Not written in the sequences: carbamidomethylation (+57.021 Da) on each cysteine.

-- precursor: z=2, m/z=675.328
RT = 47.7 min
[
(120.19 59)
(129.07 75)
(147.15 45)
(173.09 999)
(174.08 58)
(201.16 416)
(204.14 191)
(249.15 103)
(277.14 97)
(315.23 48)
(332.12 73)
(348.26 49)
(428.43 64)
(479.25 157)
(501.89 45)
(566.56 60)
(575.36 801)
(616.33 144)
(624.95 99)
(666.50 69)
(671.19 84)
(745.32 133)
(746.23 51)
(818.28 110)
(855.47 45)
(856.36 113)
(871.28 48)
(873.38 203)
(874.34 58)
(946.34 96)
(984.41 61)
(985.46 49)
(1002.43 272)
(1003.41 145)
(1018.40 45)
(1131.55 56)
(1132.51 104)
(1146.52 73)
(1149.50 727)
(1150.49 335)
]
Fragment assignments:
* 147.15 = y1 +K
* 204.14 = y2 +G
* 332.12 = y3 +Q
* 479.25 = y4 +F
* 616.33 = y5 +H
* 745.32 = y6 +E
* 873.38 = y7 +Q
* 1002.43 = y8 +E
* 501.89 = y8(2+)
* 1149.50 = y9 +F
* 575.36 = y9(2+)
* 624.95 = y10(2+) +V
* 201.16 = b2 +TV
* 348.26 = b3 +F
* 871.28 = b7
* 1018.40 = b8 +F
* 1146.52 = b9 +Q
* 129.07 = y1-18
* 315.23 = y3-17
* 855.47 = y7-18
* 856.36 = y7-17
* 984.41 = y8-18
* 1131.55 = y9-18
* 1132.51 = y9-17
* 173.09 = a2
* 666.50 = prec-18(2+)
* 120.19 = F immonium
* 746.23 = y6 13C
* 874.34 = y7 13C
* 1003.41 = y8 13C
* 1150.49 = y9 13C
Candidate peptides:
1) TVFEQEHFQGK - 0.99
Molecular formula: C61H88N16O19
Matched intensity: 89%
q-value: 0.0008
Observed mass: 1348.641 Da
Cleavage: one end was not made by the enzyme
Residues the ladder does not order: none

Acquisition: In terms of species, the sample is from Danio rerio. Sample conditions: material: extracellular vesicles. Protease: trypsin. The instrument was LTQ Orbitrap, and the fragmentation method was HCD. Expect fragment mass errors of up to 0.5 m/z.